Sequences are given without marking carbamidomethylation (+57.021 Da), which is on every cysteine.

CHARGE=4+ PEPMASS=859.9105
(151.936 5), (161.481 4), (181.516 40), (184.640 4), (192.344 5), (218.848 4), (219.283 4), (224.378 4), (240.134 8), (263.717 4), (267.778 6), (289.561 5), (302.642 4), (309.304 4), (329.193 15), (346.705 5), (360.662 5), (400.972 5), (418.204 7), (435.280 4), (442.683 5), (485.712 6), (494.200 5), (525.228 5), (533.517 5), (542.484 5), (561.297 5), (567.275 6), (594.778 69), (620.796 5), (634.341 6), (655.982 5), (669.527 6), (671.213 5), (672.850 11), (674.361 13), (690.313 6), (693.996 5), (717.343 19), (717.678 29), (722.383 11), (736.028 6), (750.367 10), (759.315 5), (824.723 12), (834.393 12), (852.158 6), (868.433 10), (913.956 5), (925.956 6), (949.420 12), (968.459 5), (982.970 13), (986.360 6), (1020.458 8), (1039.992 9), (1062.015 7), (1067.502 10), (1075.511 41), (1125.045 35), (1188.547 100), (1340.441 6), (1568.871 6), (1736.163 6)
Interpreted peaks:
- 329.193: y3
- 674.361: y6
- 834.393: y7
- 949.420: y8
- 1020.458: y9
- 1188.547: y11
- 594.778: y11^2
- 672.850: b13^2
- 722.383: b14^2
- 868.433: b16^2
- 982.970: b18^2
- 1039.992: b19^2
- 1075.511: b20^2
- 717.343: b20^3
- 1125.045: b21^2
- 750.367: b21^3
- 240.134: int PAA
- 717.678: b20^3 isotope
Rank 1: LSAEAGHTVEHVLVYENDNAVPAADCPFTPGR (90%)
Monoisotopic mass: 3435.6154 Da
Intensity explained: 60%
Cleavages seen: 12 of 31
Taxon: Chlamydomonas reinhardtii

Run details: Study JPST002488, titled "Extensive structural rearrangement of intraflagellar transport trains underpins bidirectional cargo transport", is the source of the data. Sampled organism(s): Chlamydomonas reinhardtii. Proteins were proteolysed with trypsin. Run on Orbitrap Eclipse.